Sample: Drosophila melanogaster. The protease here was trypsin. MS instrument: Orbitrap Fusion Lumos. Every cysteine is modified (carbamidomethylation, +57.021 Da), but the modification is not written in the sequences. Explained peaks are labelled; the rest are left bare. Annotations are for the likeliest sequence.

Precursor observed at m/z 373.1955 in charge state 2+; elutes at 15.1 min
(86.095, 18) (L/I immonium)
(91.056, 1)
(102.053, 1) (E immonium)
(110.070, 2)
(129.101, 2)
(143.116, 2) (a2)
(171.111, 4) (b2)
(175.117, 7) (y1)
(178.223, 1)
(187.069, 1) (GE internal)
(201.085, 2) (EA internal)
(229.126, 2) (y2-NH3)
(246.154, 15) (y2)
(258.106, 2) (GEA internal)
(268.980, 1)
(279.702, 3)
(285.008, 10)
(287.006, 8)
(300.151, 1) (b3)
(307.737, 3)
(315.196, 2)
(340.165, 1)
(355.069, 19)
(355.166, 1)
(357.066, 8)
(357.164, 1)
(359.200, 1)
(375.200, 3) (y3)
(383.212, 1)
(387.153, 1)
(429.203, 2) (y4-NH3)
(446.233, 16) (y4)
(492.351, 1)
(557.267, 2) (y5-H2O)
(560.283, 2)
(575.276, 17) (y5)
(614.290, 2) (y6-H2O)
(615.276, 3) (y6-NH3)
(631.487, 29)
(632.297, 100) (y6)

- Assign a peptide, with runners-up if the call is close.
  IGEAEAR
ID confidence: 99%

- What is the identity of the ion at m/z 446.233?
  The identity of the m/z 446.233 peak is y4: the last 4 residues (AEAR), charge 1+.

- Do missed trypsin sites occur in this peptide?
  Zero missed sites.

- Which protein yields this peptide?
  Flotillin-1 (Flo1, O61491), residues 181 to 187.

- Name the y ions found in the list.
  y1, y2, y3, y4, y5 and y6.